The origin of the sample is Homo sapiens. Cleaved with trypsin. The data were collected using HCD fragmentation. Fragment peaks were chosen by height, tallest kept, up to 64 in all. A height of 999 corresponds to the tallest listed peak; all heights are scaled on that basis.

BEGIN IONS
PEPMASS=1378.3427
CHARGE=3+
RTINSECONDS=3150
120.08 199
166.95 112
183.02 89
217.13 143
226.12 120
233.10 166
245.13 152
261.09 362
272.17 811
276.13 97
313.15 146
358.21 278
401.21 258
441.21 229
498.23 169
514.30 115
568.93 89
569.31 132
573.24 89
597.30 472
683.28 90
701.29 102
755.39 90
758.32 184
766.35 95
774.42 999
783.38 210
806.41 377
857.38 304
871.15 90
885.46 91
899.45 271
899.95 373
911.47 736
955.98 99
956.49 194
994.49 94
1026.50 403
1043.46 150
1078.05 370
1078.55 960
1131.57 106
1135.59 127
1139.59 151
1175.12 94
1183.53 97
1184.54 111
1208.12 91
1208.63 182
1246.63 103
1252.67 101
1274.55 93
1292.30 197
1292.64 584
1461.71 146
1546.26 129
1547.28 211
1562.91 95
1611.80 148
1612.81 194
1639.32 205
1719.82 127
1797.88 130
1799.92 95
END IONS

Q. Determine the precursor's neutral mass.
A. In daltons, 4132.006, from (m/z − 1.00728) × 3.

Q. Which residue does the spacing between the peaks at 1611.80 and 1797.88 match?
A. The step is 186.08; tryptophan (W) has residue mass 186.08 and matches it.

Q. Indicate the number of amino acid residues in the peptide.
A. 36 residues in total.

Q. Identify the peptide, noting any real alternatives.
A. MEPAGSQGVWGLDDFQFLPFIWGSSQLIDHPYLEPR
Conf.: 0.99

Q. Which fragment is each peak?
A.
120.08: imm(F)
217.13: PF-CO internal
226.12: PAG internal
233.10: a2
245.13: PF internal
261.09: b2
272.17: y2
276.13: FQ internal
313.15: PAGS internal
358.21: FLP internal
401.21: y3
441.21: PAGSQ internal
498.23: PAGSQG internal
514.30: y4
573.24: b6
683.28: b7-H2O
701.29: b7
758.32: b8
774.42: y6
806.41: y14++
857.38: b9
899.45: y15++
899.95: y15++ isotope
911.47: y7
955.98: y16++
956.49: y16++ isotope
1026.50: y8
1043.46: b10
1078.05: y18++
1139.59: y9
1208.12: y20++
1208.63: y20++ isotope
1252.67: y10
1611.80: y14
1612.81: y14 isotope
1719.82: b31-H2O++
1797.88: y15

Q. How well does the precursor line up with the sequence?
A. The calculated m/z equals 1378.3349; accordingly, the error equals +5.6 ppm.